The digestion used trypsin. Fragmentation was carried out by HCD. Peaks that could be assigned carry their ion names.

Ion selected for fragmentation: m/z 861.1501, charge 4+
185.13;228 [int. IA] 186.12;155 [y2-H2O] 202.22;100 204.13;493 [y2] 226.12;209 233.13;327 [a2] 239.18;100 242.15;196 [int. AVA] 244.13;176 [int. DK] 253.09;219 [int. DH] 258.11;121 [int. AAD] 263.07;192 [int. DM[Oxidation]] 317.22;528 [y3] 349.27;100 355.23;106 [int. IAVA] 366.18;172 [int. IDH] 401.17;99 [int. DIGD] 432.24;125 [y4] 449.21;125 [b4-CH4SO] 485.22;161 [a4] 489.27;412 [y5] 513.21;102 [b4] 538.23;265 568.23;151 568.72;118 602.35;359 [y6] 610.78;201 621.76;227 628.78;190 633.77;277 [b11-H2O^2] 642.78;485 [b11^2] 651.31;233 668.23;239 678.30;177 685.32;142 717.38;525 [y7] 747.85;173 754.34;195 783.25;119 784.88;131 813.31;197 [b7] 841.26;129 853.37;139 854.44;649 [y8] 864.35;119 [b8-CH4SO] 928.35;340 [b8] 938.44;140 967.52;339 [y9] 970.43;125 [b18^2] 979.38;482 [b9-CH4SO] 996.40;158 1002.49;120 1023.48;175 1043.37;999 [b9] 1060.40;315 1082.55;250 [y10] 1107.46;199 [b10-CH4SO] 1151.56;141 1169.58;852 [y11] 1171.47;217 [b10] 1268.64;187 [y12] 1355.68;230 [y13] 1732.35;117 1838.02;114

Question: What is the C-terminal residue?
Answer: Lysine (K)

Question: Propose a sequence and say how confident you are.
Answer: M[Oxidation]IDHGENDDKIIAVAADDM[Oxidation]SVSDIHDIGDLGK (99%)